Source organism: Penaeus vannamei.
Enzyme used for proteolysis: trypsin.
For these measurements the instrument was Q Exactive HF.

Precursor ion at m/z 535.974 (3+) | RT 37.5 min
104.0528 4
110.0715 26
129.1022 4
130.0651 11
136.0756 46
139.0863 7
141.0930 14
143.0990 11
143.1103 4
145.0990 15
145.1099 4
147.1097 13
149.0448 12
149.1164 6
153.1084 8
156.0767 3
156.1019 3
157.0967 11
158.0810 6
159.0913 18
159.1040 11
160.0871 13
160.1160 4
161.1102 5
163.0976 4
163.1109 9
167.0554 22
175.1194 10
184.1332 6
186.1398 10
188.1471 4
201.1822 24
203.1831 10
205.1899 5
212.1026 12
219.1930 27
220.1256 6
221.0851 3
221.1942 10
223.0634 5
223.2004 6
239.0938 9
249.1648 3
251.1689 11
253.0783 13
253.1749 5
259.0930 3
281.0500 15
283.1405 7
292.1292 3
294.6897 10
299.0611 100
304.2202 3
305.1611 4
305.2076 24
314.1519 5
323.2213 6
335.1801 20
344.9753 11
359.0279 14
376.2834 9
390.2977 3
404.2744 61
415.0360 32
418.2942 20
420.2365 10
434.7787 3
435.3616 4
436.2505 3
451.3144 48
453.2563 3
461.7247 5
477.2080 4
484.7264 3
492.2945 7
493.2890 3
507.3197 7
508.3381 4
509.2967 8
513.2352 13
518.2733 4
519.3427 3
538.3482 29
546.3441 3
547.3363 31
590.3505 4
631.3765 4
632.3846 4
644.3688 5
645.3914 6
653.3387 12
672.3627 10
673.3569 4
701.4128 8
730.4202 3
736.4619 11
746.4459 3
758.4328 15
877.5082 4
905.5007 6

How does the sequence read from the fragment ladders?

The precursor has m/z 535.974 and charge 3+, which gives a neutral mass of 1604.900 Da.

In the y series, reading runs from the C-terminus and begins at water plus a proton (19.018):
y1 451.3144: +432.2966 = K(+304.21)
y2 538.3482: +87.0338 = S
y3 701.4128: +163.0646 = Y
What is left from the last y ion to MH+: 904.49 = an unassigned stretch

b series | from N-terminus | start H+ (1.007):
b1 418.2942: +417.2869 = L/I with the terminal +304.21
b2 547.3363: +129.0421 = E
b4 758.4328: +211.0965 = a gap consistent with N + P
b5 905.5007: +147.0679 = F
Delta mass, final b ion to full peptide (MH+ minus water): 682.40 = an unassigned stretch

These steps get as far as (+304.21)-LE<211.0965>FYSK(+304.21), leaving the gaps open. Mass does not tell L from I, so L stands for either.

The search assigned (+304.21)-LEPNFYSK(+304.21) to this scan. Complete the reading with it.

PN accounts for the 211.0965 gap (calc. 211.096).
Peptide mass: 1604.902 Da (calculated).

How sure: 0.98
Annotation:
| m/z | ion |
|---|---|
| 451.3144 | y1 |
| 136.0756 | immonium Y |
| 547.3363 | b2 |
| 538.3482 | y2 |
| 418.2942 | b1 |
| 758.4328 | b4 |
| 701.4128 | y3 |
| 905.5007 | b5 |
| 877.5082 | a5 |
| 390.2977 | a1 |
| 519.3427 | a2 |